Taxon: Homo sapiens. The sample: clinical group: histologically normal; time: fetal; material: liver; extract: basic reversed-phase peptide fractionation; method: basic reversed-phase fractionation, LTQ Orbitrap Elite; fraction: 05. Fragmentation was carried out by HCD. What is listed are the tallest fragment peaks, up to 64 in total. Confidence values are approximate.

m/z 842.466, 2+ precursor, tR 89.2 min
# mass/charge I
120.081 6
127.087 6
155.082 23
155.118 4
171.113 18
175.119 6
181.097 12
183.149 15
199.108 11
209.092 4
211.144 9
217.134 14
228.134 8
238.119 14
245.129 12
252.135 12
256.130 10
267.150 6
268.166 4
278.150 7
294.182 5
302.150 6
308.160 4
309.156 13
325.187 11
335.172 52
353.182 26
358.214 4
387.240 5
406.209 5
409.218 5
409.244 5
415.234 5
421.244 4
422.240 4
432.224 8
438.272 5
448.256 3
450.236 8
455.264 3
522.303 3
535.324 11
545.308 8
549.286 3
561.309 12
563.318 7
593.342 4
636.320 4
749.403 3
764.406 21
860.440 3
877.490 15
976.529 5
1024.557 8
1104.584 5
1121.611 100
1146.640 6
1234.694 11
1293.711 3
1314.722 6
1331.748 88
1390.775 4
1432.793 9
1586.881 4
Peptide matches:
#1 PGPTPLPFLGNALSFR | high
PTMs: none
Bond coverage: 13 of 15
Protein: Cytochrome P450 3A7 (CYP3A7, P24462)
Position in protein: 39-54
Fragment annotation:
120.081  F immonium
127.087  a2
155.082  b2
171.113  internal LG
175.119  y1
181.097  internal PT-H2O
183.149  internal PL-CO
199.108  internal PT
211.144  internal PL
217.134  internal PF-CO
238.119  internal GPT-H2O
245.129  internal PF
252.135  b3
256.130  internal GPT
325.187  a4
335.172  b4-H2O
353.182  b4
358.214  internal LPF
409.218  y3
409.244  internal PTPL
415.234  internal PFLG
422.240  a5
432.224  b5-H2O
450.236  b5
455.264  internal PLPF
522.303  y4
535.324  a6
545.308  b6-H2O
561.309  y10 2+
563.318  b6
593.342  y5
764.406  y7
877.490  y8
1024.557  y9
1104.584  y10-NH3
1121.611  y10
1234.694  y11
1314.722  y12-NH3
1331.748  y12
1432.793  y13
1586.881  y15